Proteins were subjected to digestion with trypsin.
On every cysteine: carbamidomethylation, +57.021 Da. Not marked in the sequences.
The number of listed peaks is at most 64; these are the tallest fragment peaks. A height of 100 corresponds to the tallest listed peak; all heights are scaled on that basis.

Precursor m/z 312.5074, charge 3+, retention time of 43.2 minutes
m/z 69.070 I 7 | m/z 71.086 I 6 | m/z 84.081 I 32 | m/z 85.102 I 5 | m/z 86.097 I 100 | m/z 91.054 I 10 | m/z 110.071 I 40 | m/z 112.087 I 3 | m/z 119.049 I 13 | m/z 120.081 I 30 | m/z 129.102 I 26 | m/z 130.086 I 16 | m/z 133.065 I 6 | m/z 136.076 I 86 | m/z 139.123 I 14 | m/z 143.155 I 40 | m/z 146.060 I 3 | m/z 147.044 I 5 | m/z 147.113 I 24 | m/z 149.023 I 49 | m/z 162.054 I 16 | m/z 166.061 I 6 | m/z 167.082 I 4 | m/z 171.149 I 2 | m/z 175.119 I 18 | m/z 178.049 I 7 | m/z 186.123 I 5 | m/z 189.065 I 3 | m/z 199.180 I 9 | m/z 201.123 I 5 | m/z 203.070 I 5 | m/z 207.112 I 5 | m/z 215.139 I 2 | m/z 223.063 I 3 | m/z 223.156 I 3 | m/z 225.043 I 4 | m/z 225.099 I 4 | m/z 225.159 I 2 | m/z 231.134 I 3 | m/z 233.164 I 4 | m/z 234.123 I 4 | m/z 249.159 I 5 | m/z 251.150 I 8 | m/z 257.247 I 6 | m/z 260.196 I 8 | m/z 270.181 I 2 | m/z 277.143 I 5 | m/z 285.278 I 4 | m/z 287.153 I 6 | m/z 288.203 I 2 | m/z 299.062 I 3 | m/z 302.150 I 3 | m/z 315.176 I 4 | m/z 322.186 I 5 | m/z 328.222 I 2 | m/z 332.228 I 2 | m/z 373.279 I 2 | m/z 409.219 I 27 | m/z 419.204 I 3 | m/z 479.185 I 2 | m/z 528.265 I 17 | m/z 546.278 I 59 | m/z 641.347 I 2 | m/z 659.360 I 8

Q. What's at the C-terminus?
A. Arginine, written R.

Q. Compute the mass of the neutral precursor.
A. It comes to 934.500 Da, via (m/z − 1.00728) × 3.

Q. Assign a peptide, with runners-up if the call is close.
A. YILHSFR [99%]

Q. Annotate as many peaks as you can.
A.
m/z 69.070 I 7 none | m/z 71.086 I 6 none | m/z 84.081 I 32 none | m/z 85.102 I 5 none | m/z 86.097 I 100 imm(L/I) | m/z 91.054 I 10 none | m/z 110.071 I 40 imm(H) | m/z 112.087 I 3 imm(R-NH3) | m/z 119.049 I 13 none | m/z 120.081 I 30 imm(F) | m/z 129.102 I 26 none | m/z 130.086 I 16 none | m/z 133.065 I 6 none | m/z 136.076 I 86 imm(Y) | m/z 139.123 I 14 none | m/z 143.155 I 40 none | m/z 146.060 I 3 none | m/z 147.044 I 5 none | m/z 147.113 I 24 none | m/z 149.023 I 49 none | m/z 162.054 I 16 none | m/z 166.061 I 6 none | m/z 167.082 I 4 none | m/z 171.149 I 2 none | m/z 175.119 I 18 y1 | m/z 178.049 I 7 none | m/z 186.123 I 5 none | m/z 189.065 I 3 none | m/z 199.180 I 9 none | m/z 201.123 I 5 none | m/z 203.070 I 5 none | m/z 207.112 I 5 none | m/z 215.139 I 2 none | m/z 223.063 I 3 none | m/z 223.156 I 3 internal-LH-CO | m/z 225.043 I 4 none | m/z 225.099 I 4 internal-HS | m/z 225.159 I 2 none | m/z 231.134 I 3 none | m/z 233.164 I 4 none | m/z 234.123 I 4 none | m/z 249.159 I 5 a2 | m/z 251.150 I 8 internal-LH | m/z 257.247 I 6 none | m/z 260.196 I 8 none | m/z 270.181 I 2 none | m/z 277.143 I 5 none | m/z 285.278 I 4 none | m/z 287.153 I 6 none | m/z 288.203 I 2 none | m/z 299.062 I 3 none | m/z 302.150 I 3 none | m/z 315.176 I 4 none | m/z 322.186 I 5 y2 | m/z 328.222 I 2 none | m/z 332.228 I 2 none | m/z 373.279 I 2 none | m/z 409.219 I 27 y3 | m/z 419.204 I 3 none | m/z 479.185 I 2 none | m/z 528.265 I 17 y4-H2O | m/z 546.278 I 59 y4 | m/z 641.347 I 2 y5-H2O | m/z 659.360 I 8 y5

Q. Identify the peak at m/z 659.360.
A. The ion observed at m/z 659.360 is y5. It represents the last 5 residues (LHSFR), charge 1+.

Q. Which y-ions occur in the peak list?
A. y1, y2, y3, y4 and y5.

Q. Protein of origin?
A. FERM domain-containing protein (A0A5K4F9X8), residues 392 to 398; it is shared, with other genes numbering 2.

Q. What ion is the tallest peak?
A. Ion imm(L/I) is the peak at m/z 86.097: the immonium ion of leucine or isoleucine.